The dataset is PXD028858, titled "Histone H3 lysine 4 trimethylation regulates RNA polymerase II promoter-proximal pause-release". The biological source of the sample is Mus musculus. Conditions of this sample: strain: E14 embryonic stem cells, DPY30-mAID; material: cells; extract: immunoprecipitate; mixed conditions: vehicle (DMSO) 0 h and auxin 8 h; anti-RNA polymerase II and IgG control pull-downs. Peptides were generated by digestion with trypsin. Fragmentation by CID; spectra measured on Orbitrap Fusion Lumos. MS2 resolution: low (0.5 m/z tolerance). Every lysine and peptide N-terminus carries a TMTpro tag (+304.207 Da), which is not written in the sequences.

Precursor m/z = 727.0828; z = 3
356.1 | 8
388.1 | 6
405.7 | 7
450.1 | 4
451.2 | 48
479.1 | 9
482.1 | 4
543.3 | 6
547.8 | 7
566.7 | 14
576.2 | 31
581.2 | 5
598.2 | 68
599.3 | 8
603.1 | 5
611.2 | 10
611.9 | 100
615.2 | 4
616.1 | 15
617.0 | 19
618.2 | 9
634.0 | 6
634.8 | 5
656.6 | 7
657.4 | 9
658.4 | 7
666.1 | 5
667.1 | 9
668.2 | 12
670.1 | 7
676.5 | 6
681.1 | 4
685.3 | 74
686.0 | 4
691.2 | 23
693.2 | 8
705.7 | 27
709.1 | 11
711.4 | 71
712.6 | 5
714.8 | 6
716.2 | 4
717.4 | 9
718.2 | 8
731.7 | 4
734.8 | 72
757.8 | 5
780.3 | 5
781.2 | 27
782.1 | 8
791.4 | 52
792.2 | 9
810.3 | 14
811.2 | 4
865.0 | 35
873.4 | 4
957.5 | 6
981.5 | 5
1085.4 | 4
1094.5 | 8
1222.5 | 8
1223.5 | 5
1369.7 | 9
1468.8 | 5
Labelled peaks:
mz,ion
451.2,y1
598.2,y2
711.4,y3
356.1,y3++
810.3,y4
405.7,y4++
957.5,y5
479.1,y5++
1085.4,y7
543.3,y7++
668.2,b3
981.5,b6
1094.5,b7
547.8,b7++
576.2,b8++
1222.5,b9
611.9,b9++
1369.7,b10
685.3,b10++
1468.8,b11
734.8,b11++
791.4,b12++
865.0,b13++
693.2,y3-H2O
676.5,b10-H2O++
599.3,y2 iso1
811.2,y4 iso1
1223.5,b9 iso1
Candidates:
1. LYSPSQ[+0.9840]IGAFVLM[+15.9949]K 95%
Modifications: deamidation on Q6 and oxidation on M13; Calculated mass: 2178.2256 Da; Share of listed intensity explained: 69%; Backbone bonds with an ion: 9 of 13